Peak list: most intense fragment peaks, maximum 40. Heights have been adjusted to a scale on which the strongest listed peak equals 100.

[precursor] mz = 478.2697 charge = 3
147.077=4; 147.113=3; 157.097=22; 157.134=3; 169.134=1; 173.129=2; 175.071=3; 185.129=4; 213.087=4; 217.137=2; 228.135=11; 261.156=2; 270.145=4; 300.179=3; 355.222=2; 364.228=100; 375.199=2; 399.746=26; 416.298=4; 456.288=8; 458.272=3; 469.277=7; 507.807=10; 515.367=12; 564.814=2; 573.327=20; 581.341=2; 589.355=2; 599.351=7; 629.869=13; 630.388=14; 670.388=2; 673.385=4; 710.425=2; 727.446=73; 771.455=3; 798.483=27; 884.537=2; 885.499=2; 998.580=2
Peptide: SSLMVARSILNNK
Probability correct: 0.99
Runners-up: none
Chemical formula: C60H109N19O19S
Theoretical neutral mass: 1431.7868 Da
Precursor mass error: +0.3 ppm
Share of listed intensity explained: 17%
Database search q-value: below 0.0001
Order taken from the database: A6-L10
What each peak is: 147.077 = a2, 147.113 = y1, 175.071 = b2, 261.156 = y2, 270.145 = b3-H2O, 375.199 = y3, 458.272 = y8^2, 507.807 = y9^2, 564.814 = y10-NH3^2, 573.327 = y10^2, 629.869 = y11^2, 670.388 = y6-H2O, 673.385 = y12^2

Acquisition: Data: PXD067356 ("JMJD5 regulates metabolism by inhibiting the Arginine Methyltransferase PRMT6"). The study covers Homo sapiens and Mus musculus. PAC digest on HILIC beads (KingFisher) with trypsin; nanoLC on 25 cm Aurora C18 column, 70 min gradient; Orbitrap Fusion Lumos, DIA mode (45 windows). The sample: genotype: JMJD5 catalytically dead mutant. Cleavage enzyme: trypsin. Acquired on Orbitrap Fusion Lumos with HCD.